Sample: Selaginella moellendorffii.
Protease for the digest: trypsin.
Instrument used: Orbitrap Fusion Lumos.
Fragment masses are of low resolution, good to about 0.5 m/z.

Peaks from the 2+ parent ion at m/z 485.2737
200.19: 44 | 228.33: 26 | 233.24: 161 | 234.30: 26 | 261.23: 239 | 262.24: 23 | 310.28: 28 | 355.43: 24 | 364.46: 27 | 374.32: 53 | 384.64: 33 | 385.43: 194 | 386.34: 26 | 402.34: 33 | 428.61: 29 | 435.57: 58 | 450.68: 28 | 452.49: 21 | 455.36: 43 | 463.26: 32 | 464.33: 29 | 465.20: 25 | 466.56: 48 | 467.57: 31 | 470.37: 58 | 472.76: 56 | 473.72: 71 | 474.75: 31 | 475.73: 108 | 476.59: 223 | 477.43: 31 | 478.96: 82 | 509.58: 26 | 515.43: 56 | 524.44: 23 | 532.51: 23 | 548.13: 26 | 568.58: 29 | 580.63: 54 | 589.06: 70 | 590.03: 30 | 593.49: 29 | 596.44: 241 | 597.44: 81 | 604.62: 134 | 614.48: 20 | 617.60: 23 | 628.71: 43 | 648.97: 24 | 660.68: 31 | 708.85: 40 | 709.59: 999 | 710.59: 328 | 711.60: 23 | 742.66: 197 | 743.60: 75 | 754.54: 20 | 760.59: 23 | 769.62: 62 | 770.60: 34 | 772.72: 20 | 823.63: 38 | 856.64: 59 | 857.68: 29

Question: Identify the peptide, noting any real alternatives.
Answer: LFISQAYK - near certain

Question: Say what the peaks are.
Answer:
y2	310.28
y5	596.44
y6	709.59
y7	856.64
b2	261.23
b3	374.32
b7	823.63
a2	233.24
precursor-H2O^2	476.59
y5 13C	597.44
y6 13C	710.59
y7 13C	857.68

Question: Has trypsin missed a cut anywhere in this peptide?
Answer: No.

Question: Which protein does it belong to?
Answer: Phosphatidylinositol-specific phospholipase C X domain-containing protein (SELMODRAFT_447350, D8SYQ2), residues 273 to 280; it is shared, with other genes numbering 1.

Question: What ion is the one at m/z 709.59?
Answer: The peak at m/z 709.59 is y6: the last 6 residues (ISQAYK), charge 1+.